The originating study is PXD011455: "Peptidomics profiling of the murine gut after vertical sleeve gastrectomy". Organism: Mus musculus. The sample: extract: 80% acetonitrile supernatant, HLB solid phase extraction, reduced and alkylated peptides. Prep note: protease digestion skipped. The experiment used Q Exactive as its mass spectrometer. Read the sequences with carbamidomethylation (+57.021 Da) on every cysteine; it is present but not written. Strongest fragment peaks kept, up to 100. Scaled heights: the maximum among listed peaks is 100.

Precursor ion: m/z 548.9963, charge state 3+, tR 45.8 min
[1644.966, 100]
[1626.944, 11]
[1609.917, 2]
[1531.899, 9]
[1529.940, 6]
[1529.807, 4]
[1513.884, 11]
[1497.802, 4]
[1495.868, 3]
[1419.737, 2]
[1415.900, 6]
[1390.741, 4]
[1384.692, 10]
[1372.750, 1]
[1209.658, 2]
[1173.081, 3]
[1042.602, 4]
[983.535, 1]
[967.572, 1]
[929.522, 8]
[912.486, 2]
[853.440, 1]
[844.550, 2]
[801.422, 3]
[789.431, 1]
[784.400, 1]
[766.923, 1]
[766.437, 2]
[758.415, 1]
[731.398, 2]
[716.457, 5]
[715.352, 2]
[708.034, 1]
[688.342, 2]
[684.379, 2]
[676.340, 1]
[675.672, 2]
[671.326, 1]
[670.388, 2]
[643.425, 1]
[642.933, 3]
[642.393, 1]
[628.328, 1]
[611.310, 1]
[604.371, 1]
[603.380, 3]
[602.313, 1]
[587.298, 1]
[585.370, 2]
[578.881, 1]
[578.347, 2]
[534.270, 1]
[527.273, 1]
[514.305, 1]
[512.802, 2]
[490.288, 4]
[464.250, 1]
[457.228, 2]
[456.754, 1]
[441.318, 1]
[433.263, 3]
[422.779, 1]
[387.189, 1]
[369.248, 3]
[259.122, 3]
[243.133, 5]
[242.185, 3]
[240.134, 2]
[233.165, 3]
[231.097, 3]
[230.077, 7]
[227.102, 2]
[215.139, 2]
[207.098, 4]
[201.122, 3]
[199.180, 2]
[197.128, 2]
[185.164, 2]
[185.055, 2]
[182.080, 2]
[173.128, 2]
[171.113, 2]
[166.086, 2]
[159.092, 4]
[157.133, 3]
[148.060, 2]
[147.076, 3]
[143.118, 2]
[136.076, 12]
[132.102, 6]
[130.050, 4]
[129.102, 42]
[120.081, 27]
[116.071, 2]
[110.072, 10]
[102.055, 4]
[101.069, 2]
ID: DNMKKALKLLKTEL (almost certain)
PTMs: none
Chemical formula: C73H133N19O21S
Calculated mass: 1643.9644 Da
Intensity explained: 44%
Backbone bonds with an ion: 11 of 13
Protein match: Anterior gradient protein 2 homolog (Agr2, O88312)
Residues: 162-175
Species: Mus musculus
Annotation:
  102.055 imm(E)
  132.102 y1
  230.077 b2
  243.133 y2-H2O
  422.779 y7++
  441.318 int(KKAL)
  456.754 b8-NH3++
  490.288 y4
  512.802 b9-H2O++
  578.347 b10++
  578.881 y10++
  585.370 y5-H2O
  603.380 y5
  642.393 b11++
  642.933 y11++
  671.326 b6-NH3
  688.342 b6
  716.457 y6
  784.400 b7-NH3
  801.422 b7
  844.550 y7
  912.486 b8-NH3
  929.522 b8
  1042.602 b9
  1415.900 y12
  1495.868 b13-H2O
  1513.884 b13
  1529.940 y13
  1644.966 parent